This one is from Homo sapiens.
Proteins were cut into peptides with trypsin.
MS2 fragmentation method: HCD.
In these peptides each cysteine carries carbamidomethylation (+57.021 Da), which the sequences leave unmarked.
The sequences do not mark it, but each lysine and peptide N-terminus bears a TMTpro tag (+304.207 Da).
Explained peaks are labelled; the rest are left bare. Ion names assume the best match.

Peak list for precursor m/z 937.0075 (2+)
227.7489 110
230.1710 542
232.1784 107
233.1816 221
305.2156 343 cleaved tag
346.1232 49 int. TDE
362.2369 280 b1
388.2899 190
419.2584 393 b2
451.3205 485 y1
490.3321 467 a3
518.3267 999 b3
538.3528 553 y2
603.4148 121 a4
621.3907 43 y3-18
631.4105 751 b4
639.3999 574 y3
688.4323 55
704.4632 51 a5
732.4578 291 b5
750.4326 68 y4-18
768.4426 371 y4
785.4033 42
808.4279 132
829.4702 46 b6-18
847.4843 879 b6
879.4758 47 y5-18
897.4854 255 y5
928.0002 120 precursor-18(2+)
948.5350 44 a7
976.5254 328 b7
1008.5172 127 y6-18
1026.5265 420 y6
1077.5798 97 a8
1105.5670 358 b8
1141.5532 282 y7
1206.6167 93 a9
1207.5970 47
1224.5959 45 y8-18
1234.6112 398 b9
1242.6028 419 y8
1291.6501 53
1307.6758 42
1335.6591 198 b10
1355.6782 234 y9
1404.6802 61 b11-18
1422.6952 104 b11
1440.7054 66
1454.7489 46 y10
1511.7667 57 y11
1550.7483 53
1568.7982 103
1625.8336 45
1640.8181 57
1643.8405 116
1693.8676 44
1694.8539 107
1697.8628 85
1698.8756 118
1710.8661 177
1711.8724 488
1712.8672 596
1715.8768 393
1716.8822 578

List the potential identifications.
GGVITDEEETSK [0.99]

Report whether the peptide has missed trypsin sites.
None present.

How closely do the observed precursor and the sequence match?
We calculate m/z 937.0059, so the error is +1.7 ppm.

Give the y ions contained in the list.
y1, y2, y3, y4, y5, y6, y7, y8, y9, y10 and y11.